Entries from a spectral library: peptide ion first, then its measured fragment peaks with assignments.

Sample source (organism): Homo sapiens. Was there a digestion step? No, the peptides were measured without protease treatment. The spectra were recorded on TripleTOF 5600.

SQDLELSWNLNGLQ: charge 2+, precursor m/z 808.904
136.076 47
147.076 85 y1
147.082 100
216.098 67 b2
216.106 53
229.110 50
259.104 48
260.153 56 y2
293.138 62
331.120 50
331.125 62 b3
331.128 50
331.131 62
331.136 88
358.157 47 int DLE
401.236 52
427.179 66 b4-NH3
455.250 52
455.262 52
485.252 65
573.245 54 b5
573.268 42
587.319 54
589.181 65
625.248 64
633.352 54
640.347 60
658.363 43 y6
726.402 43
827.370 42
836.364 46
885.486 44
914.557 45
1055.493 46 b9-H2O
1112.524 47
1141.531 48
1186.606 48 b10
1457.680 52
1660.834 55
2405.315 65
P(correct): 99%